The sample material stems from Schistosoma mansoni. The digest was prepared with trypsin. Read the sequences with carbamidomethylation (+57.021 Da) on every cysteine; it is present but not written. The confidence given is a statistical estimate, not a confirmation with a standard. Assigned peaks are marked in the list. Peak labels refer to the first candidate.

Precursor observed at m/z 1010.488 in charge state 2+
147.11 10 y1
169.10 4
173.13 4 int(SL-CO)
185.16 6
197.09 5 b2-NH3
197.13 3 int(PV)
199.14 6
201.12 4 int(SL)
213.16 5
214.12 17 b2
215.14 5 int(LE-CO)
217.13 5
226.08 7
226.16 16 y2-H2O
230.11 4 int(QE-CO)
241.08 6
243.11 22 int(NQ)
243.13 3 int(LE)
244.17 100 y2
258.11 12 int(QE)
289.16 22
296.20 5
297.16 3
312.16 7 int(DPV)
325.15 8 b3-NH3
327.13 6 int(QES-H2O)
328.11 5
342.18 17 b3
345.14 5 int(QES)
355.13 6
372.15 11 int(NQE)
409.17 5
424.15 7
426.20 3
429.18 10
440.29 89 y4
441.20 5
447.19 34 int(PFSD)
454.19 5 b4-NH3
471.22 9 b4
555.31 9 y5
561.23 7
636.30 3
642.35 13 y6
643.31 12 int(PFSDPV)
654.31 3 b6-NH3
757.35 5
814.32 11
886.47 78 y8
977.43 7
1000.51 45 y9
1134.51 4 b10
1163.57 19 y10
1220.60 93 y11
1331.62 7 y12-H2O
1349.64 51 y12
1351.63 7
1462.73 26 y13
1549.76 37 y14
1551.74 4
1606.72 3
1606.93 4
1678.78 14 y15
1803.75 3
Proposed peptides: {"VNQESLEGYNPFSDPVPK": "99%"}
Chemical formula: C90H134N22O31 | Intensity explained: 83% | Backbone bonds with an ion: 14 of 17 | Protein match: Secretory carrier-associated membrane protein (A0A3Q0KL87) | Protein positions: 4-21 | Observed mass: 2018.961 Da | Residues whose order the peaks leave open: V1-N2, P11-F12, P15-V16